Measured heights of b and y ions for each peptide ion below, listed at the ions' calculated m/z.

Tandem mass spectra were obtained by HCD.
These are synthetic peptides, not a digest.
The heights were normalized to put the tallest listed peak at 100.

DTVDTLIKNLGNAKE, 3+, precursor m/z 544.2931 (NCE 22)
(148.060;7) "y1"
(217.082;30) "b2"
(276.155;2) "y2"
(316.150;2) "b3"
(431.177;2) "b4"
(437.243;6) "y8 2+"
(461.235;2) "y4"
(493.785;9) "y9 2+"
(500.769;3) "b9 2+"
(518.257;16) "y5"
(550.327;8) "y10 2+"
(557.311;2) "b10 2+"
(600.851;15) "y11 2+"
(631.341;2) "y6"
(645.309;2) "b6"
(658.364;69) "y12 2+"
(707.899;100) "y13 2+"
(745.384;4) "y7"
(758.393;3) "b7"
(1000.531;2) "b9"

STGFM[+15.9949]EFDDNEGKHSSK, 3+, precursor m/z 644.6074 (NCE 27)
(147.113;4) "y1"
(161.092;24) "y3 2+"
(189.087;22) "b2"
(234.145;3) "y2"
(246.108;3) "b3"
(321.177;7) "y3"
(322.180;2) "y6 2+"
(393.177;3) "b4"
(443.723;6) "y8 2+"
(458.236;10) "y4"
(501.236;7) "y9 2+"
(540.212;1) "b5"
(558.749;8) "y10 2+"
(586.331;1) "y5"
(632.284;19) "y11 2+"
(643.352;9) "y6"
(696.805;34) "y12 2+"
(770.323;63) "y13 2+"
(772.395;2) "y7"
(843.857;19) "y14 2+"
(872.368;100) "y15 2+"
(886.438;5) "y8"
(922.891;3) "y16 2+"
(1001.465;5) "y9"
(1116.492;6) "y10"
(1263.560;3) "y11"
(1392.603;2) "y12"

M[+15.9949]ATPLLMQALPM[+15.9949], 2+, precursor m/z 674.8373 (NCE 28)
(166.053;13) "y1"
(219.080;8) "b2"
(263.106;100) "y2"
(320.127;4) "b3"
(376.190;5) "y3"
(530.264;3) "b5"
(575.286;2) "y5"
(643.348;6) "b6"
(774.389;3) "b7"
(902.447;2) "b8"
(973.485;12) "b9"
(1029.547;1) "y9"
(1086.569;16) "b10"

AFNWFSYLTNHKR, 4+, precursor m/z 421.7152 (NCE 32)
(175.119;36) "y1"
(219.113;28) "b2"
(220.640;3) "y3 2+"
(277.662;8) "y4 2+"
(303.214;16) "y2"
(328.185;40) "y5 2+"
(333.156;27) "b3"
(384.727;65) "y6 2+"
(440.273;19) "y3"
(466.259;38) "y7 2+"
(509.775;63) "y8 2+"
(519.235;8) "b4"
(554.316;38) "y4"
(583.309;8) "y9 2+"
(655.363;100) "y5"
(768.448;52) "y6"
(931.511;2) "y7"
(1018.543;3) "y8"

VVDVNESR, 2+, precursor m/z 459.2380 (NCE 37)
(175.119;15) "y1"
(199.144;12) "b2"
(262.151;32) "y2"
(314.171;10) "b3"
(391.194;6) "y3"
(505.237;14) "y4"
(604.305;44) "y5"
(719.332;100) "y6"
(818.400;24) "y7"

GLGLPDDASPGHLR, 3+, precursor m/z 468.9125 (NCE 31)
(171.113;34) "b2"
(175.119;10) "y1"
(213.135;2) "y3 2+"
(228.134;63) "b3"
(288.203;7) "y2"
(290.172;13) "y5 2+"
(333.688;4) "y6 2+"
(341.218;4) "b4"
(369.206;1) "y7 2+"
(425.262;5) "y3"
(426.720;6) "y8 2+"
(482.283;10) "y4"
(484.233;6) "y9 2+"
(532.760;100) "y10 2+"
(579.336;93) "y5"
(589.302;2) "y11 2+"
(666.368;39) "y6"
(737.405;26) "y7"
(852.432;33) "y8"
(967.459;41) "y9"
(1064.512;9) "y10"

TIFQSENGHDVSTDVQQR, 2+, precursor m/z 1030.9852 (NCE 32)
(175.119;26) "y1"
(215.139;61) "b2"
(303.178;17) "y2"
(362.207;19) "b3"
(431.236;29) "y3"
(490.266;8) "b4"
(524.257;3) "y9 2+"
(530.305;90) "y4"
(577.298;6) "b5"
(592.786;10) "y10 2+"
(621.297;3) "y11 2+"
(645.331;20) "y5"
(678.319;11) "y12 2+"
(742.840;8) "y13 2+"
(746.379;24) "y6"
(786.356;35) "y14 2+"
(833.411;100) "y7"
(850.385;13) "y15 2+"
(877.405;7) "b8"
(923.919;61) "y16 2+"
(932.480;64) "y8"
(980.461;7) "y17 2+"
(1014.464;16) "b9"
(1047.506;70) "y9"
(1129.491;22) "b10"
(1184.565;38) "y10"
(1228.559;14) "b11"
(1241.587;52) "y11"
(1315.591;5) "b12"
(1355.630;39) "y12"
(1416.639;3) "b13"
(1484.672;18) "y13"
(1531.666;10) "b14"
(1571.704;36) "y14"
(1630.734;3) "b15"
(1699.763;7) "y15"
(1846.831;7) "y16"
(1886.852;2) "b17"

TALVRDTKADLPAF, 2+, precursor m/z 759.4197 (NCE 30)
(166.086;1) "y1"
(173.092;8) "b2"
(237.123;7) "y2"
(286.176;7) "b3"
(334.176;100) "y3"
(447.260;9) "y4"
(478.780;3) "b9 2+"
(536.293;11) "b10 2+"
(541.346;2) "b5"
(592.835;9) "b11 2+"
(641.362;10) "b12 2+"
(656.373;8) "b6"
(673.377;2) "y12 2+"
(676.880;18) "b13 2+"
(757.420;4) "b7"
(862.467;1) "y8"
(885.515;7) "b8"
(956.552;7) "b9"
(1071.579;48) "b10"
(1184.663;67) "b11"